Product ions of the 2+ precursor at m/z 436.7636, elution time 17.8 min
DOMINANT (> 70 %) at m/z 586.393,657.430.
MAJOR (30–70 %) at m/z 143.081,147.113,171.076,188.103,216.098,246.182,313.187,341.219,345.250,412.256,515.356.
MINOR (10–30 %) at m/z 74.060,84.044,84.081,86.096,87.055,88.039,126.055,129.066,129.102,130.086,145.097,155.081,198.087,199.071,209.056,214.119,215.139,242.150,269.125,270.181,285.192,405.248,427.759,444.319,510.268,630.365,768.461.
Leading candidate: NTAAAVVVK, confident
Monoisotopic mass: 871.5127 Da; Backbone bonds with an ion: 7 of 8; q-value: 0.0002; Protein: Uncharacterized protein (KIW84_064008, A0A9D4WBJ9); Taxon: Pisum sativum; Precursor neutral mass: 871.513 Da; Order not fixed by the main ion series: N1-T2
Labelled peaks:
74.060,T immonium
84.081,K-NH3 immonium
87.055,a1
129.102,y1-H2O
130.086,y1-NH3
143.081,internal AA
147.113,y1
188.103,a2
198.087,b2-H2O
199.071,b2-NH3
214.119,internal AAA
216.098,b2
242.150,internal AAV
246.182,y2
269.125,b3-H2O
270.181,internal AVV
313.187,internal AAAV
341.219,internal AAVV
345.250,y3
427.759,prec-H2O(2+)
444.319,y4
510.268,b6-H2O
515.356,y5
586.393,y6
657.430,y7

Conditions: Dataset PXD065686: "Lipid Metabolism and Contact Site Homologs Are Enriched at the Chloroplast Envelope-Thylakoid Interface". The sample was sourced from Lathyrus oleraceus. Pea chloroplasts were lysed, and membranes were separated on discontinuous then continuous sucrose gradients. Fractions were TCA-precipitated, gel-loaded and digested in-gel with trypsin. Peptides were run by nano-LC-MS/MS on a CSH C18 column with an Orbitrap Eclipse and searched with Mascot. The sample was digested using trypsin. The spectra were recorded on Orbitrap Eclipse.